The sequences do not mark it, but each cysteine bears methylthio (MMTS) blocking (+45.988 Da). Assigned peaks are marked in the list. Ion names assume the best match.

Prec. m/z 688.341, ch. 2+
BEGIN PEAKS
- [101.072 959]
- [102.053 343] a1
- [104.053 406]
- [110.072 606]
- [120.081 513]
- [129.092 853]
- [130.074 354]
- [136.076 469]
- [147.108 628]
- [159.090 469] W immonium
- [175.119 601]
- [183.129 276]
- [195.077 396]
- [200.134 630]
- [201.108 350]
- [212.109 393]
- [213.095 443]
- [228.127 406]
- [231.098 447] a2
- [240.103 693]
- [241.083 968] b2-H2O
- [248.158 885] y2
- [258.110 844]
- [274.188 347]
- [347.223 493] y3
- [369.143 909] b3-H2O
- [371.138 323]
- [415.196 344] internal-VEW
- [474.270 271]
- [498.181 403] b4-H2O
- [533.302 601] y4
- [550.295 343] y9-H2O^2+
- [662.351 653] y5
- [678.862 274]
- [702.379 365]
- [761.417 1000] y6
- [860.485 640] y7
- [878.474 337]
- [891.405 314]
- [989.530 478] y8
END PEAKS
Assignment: EEQEVVEWVTK
Chance of being right: 0.99
Alternatives: none
Mods: none
Chemical formula: C61H94N14O22
Intensity explained: 43%
Protein: GTPase IMAP family member 8 (GIMAP8, A0A8V1ADB3)
Protein's organism: Gallus gallus
Order taken from the database: E1-Q3, T10-K11

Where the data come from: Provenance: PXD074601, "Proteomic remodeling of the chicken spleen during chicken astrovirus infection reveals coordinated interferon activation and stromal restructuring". The sample material stems from Gallus gallus. Sample details: strain: specific-pathogen-free White Leghorn; material: spleen; time: 4 days post-infection. Digestion: trypsin. The instrument was Q Exactive.